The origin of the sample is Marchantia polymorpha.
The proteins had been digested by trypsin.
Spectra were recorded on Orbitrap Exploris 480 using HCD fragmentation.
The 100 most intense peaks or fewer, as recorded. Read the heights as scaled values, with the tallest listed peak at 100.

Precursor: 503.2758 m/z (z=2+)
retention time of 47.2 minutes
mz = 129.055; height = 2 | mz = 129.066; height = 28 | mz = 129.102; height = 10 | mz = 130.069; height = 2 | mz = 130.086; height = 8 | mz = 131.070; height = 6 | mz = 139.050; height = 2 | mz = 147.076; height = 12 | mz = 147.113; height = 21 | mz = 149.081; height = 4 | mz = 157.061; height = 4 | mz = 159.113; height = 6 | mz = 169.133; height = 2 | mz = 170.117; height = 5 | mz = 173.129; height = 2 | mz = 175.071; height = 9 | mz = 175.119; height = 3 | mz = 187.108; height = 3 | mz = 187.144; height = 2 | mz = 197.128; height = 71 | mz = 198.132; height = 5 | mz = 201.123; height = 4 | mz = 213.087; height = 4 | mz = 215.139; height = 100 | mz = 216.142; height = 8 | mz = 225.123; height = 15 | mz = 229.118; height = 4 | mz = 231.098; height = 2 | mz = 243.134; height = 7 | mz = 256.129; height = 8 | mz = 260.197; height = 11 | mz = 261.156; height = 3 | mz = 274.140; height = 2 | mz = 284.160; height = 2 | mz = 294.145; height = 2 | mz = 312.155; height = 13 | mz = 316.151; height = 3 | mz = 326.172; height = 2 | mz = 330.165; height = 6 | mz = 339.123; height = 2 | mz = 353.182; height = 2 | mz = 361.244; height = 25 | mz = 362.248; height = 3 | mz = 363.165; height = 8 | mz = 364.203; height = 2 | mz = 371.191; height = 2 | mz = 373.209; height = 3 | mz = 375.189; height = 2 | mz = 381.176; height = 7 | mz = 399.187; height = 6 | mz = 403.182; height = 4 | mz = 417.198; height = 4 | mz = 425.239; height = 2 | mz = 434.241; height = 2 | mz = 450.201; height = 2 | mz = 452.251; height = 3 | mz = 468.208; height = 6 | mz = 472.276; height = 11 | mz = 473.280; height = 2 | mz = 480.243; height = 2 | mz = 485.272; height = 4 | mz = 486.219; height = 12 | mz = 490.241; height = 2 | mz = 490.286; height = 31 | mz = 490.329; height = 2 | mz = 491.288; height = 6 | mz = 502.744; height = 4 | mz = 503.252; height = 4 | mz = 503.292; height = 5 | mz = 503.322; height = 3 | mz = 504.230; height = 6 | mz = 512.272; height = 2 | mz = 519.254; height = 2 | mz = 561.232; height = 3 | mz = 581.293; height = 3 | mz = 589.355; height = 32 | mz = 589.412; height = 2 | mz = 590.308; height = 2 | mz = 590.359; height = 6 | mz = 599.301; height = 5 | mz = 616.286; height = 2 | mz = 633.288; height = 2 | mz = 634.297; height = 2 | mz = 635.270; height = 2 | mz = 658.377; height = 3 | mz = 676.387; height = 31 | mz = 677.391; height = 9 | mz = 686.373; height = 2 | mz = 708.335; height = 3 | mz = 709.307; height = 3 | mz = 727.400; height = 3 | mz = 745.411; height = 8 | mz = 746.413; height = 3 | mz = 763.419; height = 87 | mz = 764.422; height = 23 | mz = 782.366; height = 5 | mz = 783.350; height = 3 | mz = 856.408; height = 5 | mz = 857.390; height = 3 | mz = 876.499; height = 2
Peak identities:
ion	m/z
y1+	147.113
y2+	260.197
y3+	361.244
y4+	490.286
y5+	589.355
y6+	676.387
y7+	763.419
y8+	876.499
b2+	243.134
b3+	330.165
b4+	417.198
y1-H2O+	129.102
y1-NH3+	130.086
y4-H2O+	472.276
y6-H2O+	658.377
y7-H2O+	745.411
y7-H2O++	373.209
b2-H2O+	225.123
b3-H2O+	312.155
b4-H2O+	399.187
a2+	215.139
int. SS-CO	147.076
int. SS-H2O	157.061
int. SV-CO	159.113
int. IS-CO	173.129
int. SS	175.071
int. SV	187.108
int. IS	201.123
int. ET-H2O	213.087
int. VE	229.118
int. ET	231.098
int. SSV-H2O	256.129
int. SSV	274.140
int. SVE	316.151
int. SSVE	403.182
a2+ 13C	216.142
y3+ 13C	362.248
y4-H2O+ 13C	473.280
y4+ 13C	491.288
y5+ 13C	590.359
y6+ 13C	677.391
y7-H2O+ 13C	746.413
y7+ 13C	764.422
Likeliest peptide: EISSVETLK (confidence 99%)
Modifications: none | Monoisotopic mass: 1004.5390 Da | Intensity explained: 67% | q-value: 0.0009 | From protein: Protein CHUP1, chloroplastic (AXG93_1593s1130, A0A176WMQ7) | Stretches of unproven order: none